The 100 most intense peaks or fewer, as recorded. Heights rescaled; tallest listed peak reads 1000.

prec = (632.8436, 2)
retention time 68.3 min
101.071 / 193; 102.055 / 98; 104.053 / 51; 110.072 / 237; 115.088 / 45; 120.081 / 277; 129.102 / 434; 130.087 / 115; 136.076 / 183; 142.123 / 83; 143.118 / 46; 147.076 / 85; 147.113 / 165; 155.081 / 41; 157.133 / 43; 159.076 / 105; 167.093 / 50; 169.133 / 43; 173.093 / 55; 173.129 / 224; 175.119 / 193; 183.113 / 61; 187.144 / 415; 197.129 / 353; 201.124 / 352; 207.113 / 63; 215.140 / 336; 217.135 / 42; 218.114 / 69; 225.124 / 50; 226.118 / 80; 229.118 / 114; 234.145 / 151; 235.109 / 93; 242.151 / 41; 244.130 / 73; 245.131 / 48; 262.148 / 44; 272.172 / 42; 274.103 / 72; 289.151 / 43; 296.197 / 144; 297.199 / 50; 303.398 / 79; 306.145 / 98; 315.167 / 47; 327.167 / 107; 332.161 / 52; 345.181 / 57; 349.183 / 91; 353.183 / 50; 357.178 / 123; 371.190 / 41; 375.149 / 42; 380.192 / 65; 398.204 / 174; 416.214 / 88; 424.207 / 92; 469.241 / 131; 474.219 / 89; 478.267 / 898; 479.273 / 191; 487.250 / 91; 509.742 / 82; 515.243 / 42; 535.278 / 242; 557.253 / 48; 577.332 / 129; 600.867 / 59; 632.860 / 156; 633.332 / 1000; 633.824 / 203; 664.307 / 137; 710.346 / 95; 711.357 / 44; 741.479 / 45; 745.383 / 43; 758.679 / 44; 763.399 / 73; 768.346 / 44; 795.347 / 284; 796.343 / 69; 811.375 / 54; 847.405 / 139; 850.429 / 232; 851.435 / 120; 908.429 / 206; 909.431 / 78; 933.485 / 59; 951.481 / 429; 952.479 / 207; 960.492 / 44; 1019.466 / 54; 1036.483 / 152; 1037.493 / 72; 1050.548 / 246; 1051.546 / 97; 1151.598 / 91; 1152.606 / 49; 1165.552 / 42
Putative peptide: ITVTSE(cam)VPFSK [90%]
Mods: carbamidomethylation on E6; Calculated mass: 1263.6711 Da; Intensity explained: 41%; Bonds covered: 9 of 10; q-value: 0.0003; From protein: Large ribosomal subunit protein eL22 (RPL22, P35268); Protein positions: 70-80; Protein's organism: Homo sapiens; Neutral mass: 1263.673 Da
Fragment assignments:
120.081  immonium F
129.102  y(1)-H2O
130.087  y(1)-NH3
147.113  y(1)
187.144  a(2)
197.129  b(2)-H2O
215.140  b(2)
234.145  y(2)
296.197  b(3)-H2O
297.199  b(3)-H2O isotope
332.161  internal PFS
375.149  internal TSE(cam)
474.219  internal VTSE(cam)
478.267  y(4)
479.273  y(4) isotope
577.332  y(5)
745.383  y(6)-H2O
763.399  y(6)
850.429  y(7)
851.435  y(7) isotope
951.481  y(8)
952.479  y(8) isotope
1050.548  y(9)
1051.546  y(9) isotope
1151.598  y(10)
1152.606  y(10) isotope

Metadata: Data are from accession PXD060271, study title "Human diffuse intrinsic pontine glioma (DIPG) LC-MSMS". The sample analysed here came from Homo sapiens. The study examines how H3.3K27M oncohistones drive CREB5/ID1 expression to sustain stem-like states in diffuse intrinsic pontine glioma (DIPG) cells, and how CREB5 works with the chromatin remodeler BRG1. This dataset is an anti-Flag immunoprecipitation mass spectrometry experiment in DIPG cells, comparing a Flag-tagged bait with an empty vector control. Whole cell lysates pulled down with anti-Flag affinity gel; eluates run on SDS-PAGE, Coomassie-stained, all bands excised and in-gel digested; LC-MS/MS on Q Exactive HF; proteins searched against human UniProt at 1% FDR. Recorded for this sample: material: cells; extract: anti-Flag immunoprecipitation. Enzyme: trypsin. MS instrument: Q Exactive HF | fragmentation: HCD.